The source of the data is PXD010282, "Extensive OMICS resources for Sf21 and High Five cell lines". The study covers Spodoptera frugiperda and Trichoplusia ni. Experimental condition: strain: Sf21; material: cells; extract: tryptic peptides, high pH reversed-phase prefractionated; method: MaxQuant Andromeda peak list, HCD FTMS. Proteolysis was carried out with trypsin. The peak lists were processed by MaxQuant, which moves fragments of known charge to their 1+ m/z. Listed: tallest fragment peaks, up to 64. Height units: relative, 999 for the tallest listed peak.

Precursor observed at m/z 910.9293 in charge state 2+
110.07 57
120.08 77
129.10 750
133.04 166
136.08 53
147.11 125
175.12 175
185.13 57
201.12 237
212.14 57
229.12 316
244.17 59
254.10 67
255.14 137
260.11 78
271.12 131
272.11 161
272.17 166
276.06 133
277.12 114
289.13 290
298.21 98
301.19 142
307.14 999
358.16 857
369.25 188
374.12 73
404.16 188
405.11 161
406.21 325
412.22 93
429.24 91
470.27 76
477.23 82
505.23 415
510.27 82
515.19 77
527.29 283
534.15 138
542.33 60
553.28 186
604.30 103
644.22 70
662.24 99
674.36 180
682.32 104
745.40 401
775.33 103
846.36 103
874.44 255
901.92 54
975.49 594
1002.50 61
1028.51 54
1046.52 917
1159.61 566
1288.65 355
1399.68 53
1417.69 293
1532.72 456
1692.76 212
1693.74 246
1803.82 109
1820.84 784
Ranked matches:
1. KC(cam)DEELATEAFGPTPR - 0.99
Modified residues: carbamidomethylation on C2; Calculated monoisotopic mass: 1819.8411 Da; Cleavages seen: 14 of 15; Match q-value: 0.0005; Protein: NKAP family protein CG6066 (LOC126912744, A0A2H1WEB3)
Matched peaks:
110.07 57 n/a
120.08 77 imm F
129.10 750 n/a
133.04 166 imm C(cam)
136.08 53 n/a
147.11 125 n/a
175.12 175 y1
185.13 57 int(LA)
201.12 237 n/a
212.14 57 n/a
229.12 316 n/a
244.17 59 n/a
254.10 67 n/a
255.14 137 y2-NH3
260.11 78 n/a
271.12 131 b2-H2O
272.11 161 b2-NH3
272.17 166 y2
276.06 133 int(C(cam)D)
277.12 114 n/a
289.13 290 b2
298.21 98 n/a
301.19 142 n/a
307.14 999 n/a
358.16 857 n/a
369.25 188 n/a
374.12 73 int(DEE)
404.16 188 b3
405.11 161 int(C(cam)DE)
406.21 325 n/a
412.22 93 n/a
429.24 91 n/a
470.27 76 y4
477.23 82 n/a
505.23 415 n/a
510.27 82 y5-NH3
515.19 77 b4-H2O
527.29 283 y5
534.15 138 int(C(cam)DEE)
542.33 60 n/a
553.28 186 n/a
604.30 103 n/a
644.22 70 n/a
662.24 99 b5
674.36 180 y6
682.32 104 n/a
745.40 401 y7
775.33 103 b6
846.36 103 b7
874.44 255 y8
901.92 54 precursor-H2O^2+
975.49 594 y9
1002.50 61 n/a
1028.51 54 y10-H2O
1046.52 917 y10
1159.61 566 y11
1288.65 355 y12
1399.68 53 y13-H2O
1417.69 293 y13
1532.72 456 y14
1692.76 212 y15
1693.74 246 n/a
1803.82 109 n/a
1820.84 784 precursor